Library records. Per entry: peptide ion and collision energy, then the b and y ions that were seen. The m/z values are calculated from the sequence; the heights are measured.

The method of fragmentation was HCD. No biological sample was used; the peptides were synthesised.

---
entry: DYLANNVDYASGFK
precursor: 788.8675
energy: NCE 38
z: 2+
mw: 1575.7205
mass_to_charge: [147.113, 279.098, 294.181, 351.203, 392.182, 438.235, 463.219, 509.272, 672.335, 787.362, 886.430, 1000.473, 1114.516, 1185.553]
height: [15, 100, 12, 20, 18, 42, 3, 26, 25, 27, 9, 6, 8, 9]
ion: ["y1", "b2", "y2", "y3", "b3", "y4", "b4", "y5", "y6", "y7", "y8", "y9", "y10", "y11"]

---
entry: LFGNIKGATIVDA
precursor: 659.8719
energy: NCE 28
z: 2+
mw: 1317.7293
mass_to_charge: [205.082, 261.160, 304.150, 318.181, 417.234, 432.224, 451.758, 501.285, 508.300, 545.308, 557.835, 615.348, 673.403, 730.425, 774.436, 801.462, 887.520, 902.509, 1001.563, 1015.594, 1058.584, 1114.662, 1205.652, 1229.689]
height: [100, 30, 33, 6, 2, 11, 10, 4, 18, 17, 7, 23, 5, 2, 9, 11, 4, 50, 10, 83, 25, 31, 3, 2]
ion: ["y2", "b2", "y3", "b3", "y4", "b4", "b9^2", "y10^2", "b10^2", "b5", "b11^2", "b12^2", "b6", "b7", "y8", "b8", "y9", "b9", "y10", "b10", "y11", "b11", "y12", "b12"]

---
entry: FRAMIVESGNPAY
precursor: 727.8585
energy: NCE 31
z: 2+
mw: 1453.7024
mass_to_charge: [182.081, 253.118, 304.177, 350.171, 359.707, 424.228, 464.214, 467.744, 506.254, 553.277, 601.803, 619.338, 637.322, 718.407, 847.449, 934.482, 991.503, 1105.546, 1273.636]
height: [6, 7, 3, 62, 1, 2, 2, 2, 5, 7, 7, 14, 2, 19, 20, 4, 15, 100, 3]
ion: ["y1", "y2", "b2", "y3", "b6^2", "b7^2", "y4", "b8^2", "b4", "b10^2", "b11^2", "b5", "b12^2", "b6", "b7", "b8", "b9", "b10", "b12"]

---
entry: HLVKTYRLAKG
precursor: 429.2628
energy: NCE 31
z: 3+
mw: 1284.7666
mass_to_charge: [204.134, 239.660, 251.150, 275.171, 290.184, 350.219, 354.214, 388.255, 404.737, 449.767, 468.785, 478.314, 506.309, 518.319, 541.827, 544.357, 574.861, 605.875, 707.420, 808.468, 936.562]
height: [18, 2, 100, 4, 9, 18, 2, 3, 7, 16, 44, 5, 10, 44, 37, 5, 27, 2, 13, 33, 13]
ion: ["y2", "b4^2", "b2", "y3", "b5^2", "b3", "y6^2", "y4", "y7^2", "b7^2", "y8^2", "b4", "b8^2", "y9^2", "b9^2", "y5", "y10^2", "b10^2", "y6", "y7", "y8"]

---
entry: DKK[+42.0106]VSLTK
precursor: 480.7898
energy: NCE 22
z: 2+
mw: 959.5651
mass_to_charge: [147.113, 244.129, 248.160, 361.245, 407.737, 414.235, 423.276, 448.277, 513.303, 547.345, 600.335, 713.419, 717.451, 814.467]
height: [49, 29, 30, 6, 4, 45, 99, 45, 29, 57, 5, 16, 100, 28]
ion: ["y1", "b2", "y2", "y3", "b7^2", "b3", "y7^2", "y4", "b4", "y5", "b5", "b6", "y6", "b7"]

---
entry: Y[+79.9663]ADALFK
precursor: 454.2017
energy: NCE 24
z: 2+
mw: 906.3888
mass_to_charge: [147.113, 294.181, 315.074, 407.265, 430.101, 478.302, 501.138, 593.329, 614.222, 664.366, 761.291]
height: [38, 63, 45, 26, 17, 25, 20, 100, 12, 37, 8]
ion: ["y1", "y2", "b2", "y3", "b3", "y4", "b4", "y5", "b5", "y6", "b6"]

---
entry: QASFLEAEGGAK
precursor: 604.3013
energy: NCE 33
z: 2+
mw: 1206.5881
mass_to_charge: [147.113, 200.103, 218.150, 275.171, 287.135, 332.193, 387.703, 461.235, 532.273, 661.315, 774.399, 921.468, 1008.500, 1061.490, 1079.537]
height: [19, 34, 10, 13, 11, 56, 2, 29, 71, 100, 87, 29, 67, 3, 12]
ion: ["y1", "b2", "y2", "y3", "b3", "y4", "y8^2", "y5", "y6", "y7", "y8", "y9", "y10", "b11", "y11"]

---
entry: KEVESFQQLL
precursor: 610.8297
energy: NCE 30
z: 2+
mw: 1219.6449
mass_to_charge: [132.102, 245.186, 258.145, 357.213, 360.682, 373.245, 424.711, 486.256, 488.740, 545.282, 573.288, 720.356, 848.415, 976.473, 1089.557]
height: [24, 31, 4, 14, 4, 4, 29, 22, 22, 10, 25, 48, 49, 100, 13]
ion: ["y1", "y2", "b2", "b3", "b6^2", "y3", "b7^2", "b4", "b8^2", "b9^2", "b5", "b6", "b7", "b8", "b9"]